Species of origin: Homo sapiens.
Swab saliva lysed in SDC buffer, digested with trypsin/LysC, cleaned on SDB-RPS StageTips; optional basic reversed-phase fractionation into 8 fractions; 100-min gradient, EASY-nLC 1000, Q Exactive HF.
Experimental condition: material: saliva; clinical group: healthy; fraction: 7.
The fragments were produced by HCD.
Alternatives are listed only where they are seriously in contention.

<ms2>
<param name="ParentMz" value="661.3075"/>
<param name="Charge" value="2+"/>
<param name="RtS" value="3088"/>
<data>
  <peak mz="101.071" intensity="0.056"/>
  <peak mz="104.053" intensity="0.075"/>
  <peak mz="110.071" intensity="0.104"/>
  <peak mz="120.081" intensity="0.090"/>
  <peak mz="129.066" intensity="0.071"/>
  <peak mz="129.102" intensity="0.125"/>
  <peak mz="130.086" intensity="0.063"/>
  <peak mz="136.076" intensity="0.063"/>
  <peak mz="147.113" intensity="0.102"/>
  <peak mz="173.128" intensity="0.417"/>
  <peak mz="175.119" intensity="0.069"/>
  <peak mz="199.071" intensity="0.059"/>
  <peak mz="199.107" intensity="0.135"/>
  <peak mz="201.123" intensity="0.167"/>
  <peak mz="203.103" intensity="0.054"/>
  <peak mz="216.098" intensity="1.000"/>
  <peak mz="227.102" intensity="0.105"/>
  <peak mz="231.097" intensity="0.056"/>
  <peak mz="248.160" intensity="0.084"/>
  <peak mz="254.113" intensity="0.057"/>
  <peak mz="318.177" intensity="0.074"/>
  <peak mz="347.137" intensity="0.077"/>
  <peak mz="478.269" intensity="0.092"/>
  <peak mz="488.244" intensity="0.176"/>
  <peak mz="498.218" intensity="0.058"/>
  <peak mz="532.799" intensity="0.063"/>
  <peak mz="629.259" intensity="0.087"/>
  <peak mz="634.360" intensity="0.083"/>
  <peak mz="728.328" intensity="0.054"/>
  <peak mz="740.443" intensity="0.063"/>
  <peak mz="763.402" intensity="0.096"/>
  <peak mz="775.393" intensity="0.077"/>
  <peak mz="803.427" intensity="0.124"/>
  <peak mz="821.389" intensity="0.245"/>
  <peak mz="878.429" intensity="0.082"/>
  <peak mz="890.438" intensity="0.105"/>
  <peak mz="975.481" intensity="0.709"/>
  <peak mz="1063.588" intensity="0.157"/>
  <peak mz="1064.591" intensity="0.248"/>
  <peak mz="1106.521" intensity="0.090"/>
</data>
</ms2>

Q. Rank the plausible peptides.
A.
#1 TNMPDEGVMVTK (prob. 99%)

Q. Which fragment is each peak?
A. 216.098 b2; 975.481 y9; 173.128 internal-VT-CO; 488.244 y9++; 201.123 internal-VT; 129.102 y1-H2O; 147.113 y1; 763.402 y7; 478.269 y4; 1106.521 y10; 629.259 internal-PDEGVM; 248.160 y2; 634.360 y6; 878.429 y8; 347.137 b3; 104.053 imm(M); 130.086 y1-NH3; 199.071 b2-NH3; 498.218 internal-PDEGV